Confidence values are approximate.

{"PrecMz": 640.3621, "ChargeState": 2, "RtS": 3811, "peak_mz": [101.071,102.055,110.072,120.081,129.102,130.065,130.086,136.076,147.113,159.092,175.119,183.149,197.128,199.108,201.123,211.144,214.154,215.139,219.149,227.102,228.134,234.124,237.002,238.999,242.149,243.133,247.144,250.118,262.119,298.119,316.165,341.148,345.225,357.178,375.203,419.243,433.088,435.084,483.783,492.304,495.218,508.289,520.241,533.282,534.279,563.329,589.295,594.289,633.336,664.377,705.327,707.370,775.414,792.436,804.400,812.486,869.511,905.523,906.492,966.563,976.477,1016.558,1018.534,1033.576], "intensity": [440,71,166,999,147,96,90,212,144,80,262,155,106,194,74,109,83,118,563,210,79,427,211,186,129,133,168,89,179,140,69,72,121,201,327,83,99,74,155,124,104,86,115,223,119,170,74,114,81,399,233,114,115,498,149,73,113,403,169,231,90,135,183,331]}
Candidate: FVQLQTAFGLR, 99%
Modifications: none
Chemical formula: C60H94N16O15
Theoretical neutral mass: 1278.7085 Da
Error: +0.9 ppm
Explained intensity: 43%
Bonds covered: 7 of 10
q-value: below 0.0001
Order not shown by the fragments: F1-V2, A7-F8, G9-L10
Fragment assignments: y1 175.119, y3 345.225, y5 563.329, y6 664.377, y7 792.436, y8 905.523, y9 1033.576, b2 247.144, b3 375.203, y7-NH3 775.414, y9-NH3 1016.558, y9-H2O^2 508.289, a2 219.149, imm Q 101.071, imm F 120.081
Probable second peptide in the scan: LENYPIPEPGPNEVLLK, 3+, precursor 641.35. Ions: y1 147.113, b2 243.133, b3 357.178, b4 520.241, y7 812.486, y8 869.511, y9 966.563

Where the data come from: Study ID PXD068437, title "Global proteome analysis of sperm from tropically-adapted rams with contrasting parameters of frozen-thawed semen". Organism(s): Ovis aries. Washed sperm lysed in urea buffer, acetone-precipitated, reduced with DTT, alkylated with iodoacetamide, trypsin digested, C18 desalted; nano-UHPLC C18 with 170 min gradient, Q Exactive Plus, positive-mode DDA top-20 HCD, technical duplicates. The digestion used trypsin. Analysis was carried out on Q Exactive Plus.